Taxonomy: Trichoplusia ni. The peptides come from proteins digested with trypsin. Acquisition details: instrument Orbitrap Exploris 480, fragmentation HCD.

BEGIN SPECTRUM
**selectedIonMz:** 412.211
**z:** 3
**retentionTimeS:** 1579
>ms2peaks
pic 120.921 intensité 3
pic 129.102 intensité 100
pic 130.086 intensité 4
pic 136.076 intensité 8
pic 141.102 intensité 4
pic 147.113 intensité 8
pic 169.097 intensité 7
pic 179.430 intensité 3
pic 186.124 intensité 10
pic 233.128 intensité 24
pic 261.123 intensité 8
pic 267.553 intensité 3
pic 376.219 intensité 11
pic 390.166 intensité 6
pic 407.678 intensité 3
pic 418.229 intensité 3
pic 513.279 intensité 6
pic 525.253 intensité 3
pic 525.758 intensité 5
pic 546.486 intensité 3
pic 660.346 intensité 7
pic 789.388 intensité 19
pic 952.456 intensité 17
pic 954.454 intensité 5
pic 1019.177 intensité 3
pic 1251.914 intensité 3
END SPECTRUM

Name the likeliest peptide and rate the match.
* GKPYEFHTGAK (99%)

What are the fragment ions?
147.113 = y1; 376.219 = y4; 513.279 = y5; 660.346 = y6; 789.388 = y7; 952.456 = y8; 525.253 = y9^2; 186.124 = b2; 129.102 = y1-H2O; 130.086 = y1-NH3; 169.097 = b2-NH3; 390.166 = internal PYE; 136.076 = imm. Y

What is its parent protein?
Protein CLP1 homolog (LOC113504921, A0A7E5WR60), residues 47 to 57.

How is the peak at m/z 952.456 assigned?
At m/z 952.456: y8, corresponding to the last 8 residues (YEFHTGAK), charge 1+.